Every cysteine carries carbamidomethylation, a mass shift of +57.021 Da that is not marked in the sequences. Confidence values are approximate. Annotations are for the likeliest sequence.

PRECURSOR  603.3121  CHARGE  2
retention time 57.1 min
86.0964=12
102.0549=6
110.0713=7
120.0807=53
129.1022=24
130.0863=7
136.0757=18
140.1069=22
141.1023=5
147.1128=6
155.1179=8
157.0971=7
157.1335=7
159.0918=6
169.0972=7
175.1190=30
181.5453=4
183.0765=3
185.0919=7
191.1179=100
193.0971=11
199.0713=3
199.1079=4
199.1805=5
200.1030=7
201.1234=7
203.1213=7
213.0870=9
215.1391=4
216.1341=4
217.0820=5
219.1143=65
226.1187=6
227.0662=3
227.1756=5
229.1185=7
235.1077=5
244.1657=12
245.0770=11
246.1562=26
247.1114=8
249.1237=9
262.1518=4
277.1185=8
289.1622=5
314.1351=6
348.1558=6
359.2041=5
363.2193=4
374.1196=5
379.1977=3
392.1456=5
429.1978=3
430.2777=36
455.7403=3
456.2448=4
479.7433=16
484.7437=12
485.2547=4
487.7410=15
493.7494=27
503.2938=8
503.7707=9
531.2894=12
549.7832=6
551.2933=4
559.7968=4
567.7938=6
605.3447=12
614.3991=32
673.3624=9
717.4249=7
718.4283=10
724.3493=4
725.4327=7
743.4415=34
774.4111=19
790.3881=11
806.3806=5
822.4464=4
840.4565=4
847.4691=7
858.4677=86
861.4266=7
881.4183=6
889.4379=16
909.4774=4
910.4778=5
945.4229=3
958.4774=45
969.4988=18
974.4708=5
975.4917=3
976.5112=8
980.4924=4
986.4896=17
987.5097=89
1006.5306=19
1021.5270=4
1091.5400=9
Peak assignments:
  175.1190 y1
  246.1562 y2
  430.2777 y3
  614.3991 y4
  743.4415 y5
  858.4677 y6
  987.5097 y7
  567.7938 y8++
  219.1143 b2
  348.1558 b3
  725.4327 y5-H2O
  363.2193 y5-H2O++
  840.4565 y6-H2O
  969.4988 y7-H2O
  485.2547 y7-H2O++
  191.1179 a2
  217.0820 int ED-CO
  227.0662 int ED-H2O
  245.0770 int ED
  249.1237 int FE-CO
  277.1185 int FE
  374.1196 int EDE
  392.1456 int FED
  429.1978 int DEK(prop)
  102.0549 immonium E
  120.0807 immonium F
Proposed sequence: AFEDEK(prop)K(prop)AR (prob. 0.90)
Modified residues: propionylation on K6 and propionylation on K7
Molecular formula: C53H84N14O18
Calculated monoisotopic mass: 1204.6088 Da
Matched intensity: 51%
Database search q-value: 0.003
Measured neutral mass: 1204.610 Da
Order not shown by the fragments: none

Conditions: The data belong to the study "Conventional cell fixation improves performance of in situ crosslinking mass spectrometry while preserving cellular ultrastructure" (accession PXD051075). Organisms in this study: Escherichia coli and Homo sapiens. Recorded for this sample: strain: A549; material: cells; treatment: 4% formaldehyde fixation; dose: 1 mM labeling reagent; time: 30 min labeling; medium: Ham's F-12K with 10% FBS. The proteins were cleaved with trypsin. The instrument was Orbitrap Eclipse, and the fragmentation method was HCD.